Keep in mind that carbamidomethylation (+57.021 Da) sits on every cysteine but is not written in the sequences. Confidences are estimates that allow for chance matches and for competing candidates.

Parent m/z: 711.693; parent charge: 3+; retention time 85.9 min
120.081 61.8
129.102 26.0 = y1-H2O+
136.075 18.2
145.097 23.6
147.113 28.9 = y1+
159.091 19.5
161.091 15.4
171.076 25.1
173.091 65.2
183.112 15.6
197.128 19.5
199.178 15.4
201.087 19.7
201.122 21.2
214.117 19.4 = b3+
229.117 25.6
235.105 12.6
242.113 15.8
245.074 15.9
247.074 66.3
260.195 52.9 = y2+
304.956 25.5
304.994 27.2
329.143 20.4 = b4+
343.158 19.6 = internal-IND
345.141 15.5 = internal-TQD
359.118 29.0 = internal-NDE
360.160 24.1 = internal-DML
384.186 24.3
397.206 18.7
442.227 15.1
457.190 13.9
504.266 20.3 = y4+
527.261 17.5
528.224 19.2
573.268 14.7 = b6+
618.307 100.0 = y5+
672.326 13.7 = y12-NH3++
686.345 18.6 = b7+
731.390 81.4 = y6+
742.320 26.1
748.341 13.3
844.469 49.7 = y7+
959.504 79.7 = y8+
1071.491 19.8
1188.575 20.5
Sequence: GGVDMLLSTATQDLINDELK
Probability: 99%
Modified residues: none | Monoisotopic mass: 2132.0671 Da | Explained intensity: 47% | Cleavages seen: 11 of 19 | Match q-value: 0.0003 | Observed mass: 2132.057 Da

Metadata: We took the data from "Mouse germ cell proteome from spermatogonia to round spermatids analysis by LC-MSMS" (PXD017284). Organism: Mus musculus. Sample conditions: material: male germ cells; fraction: fraction 2. Digestion of the proteins employed trypsin. Instrument used: Q Exactive HF. Fragmentation used: HCD.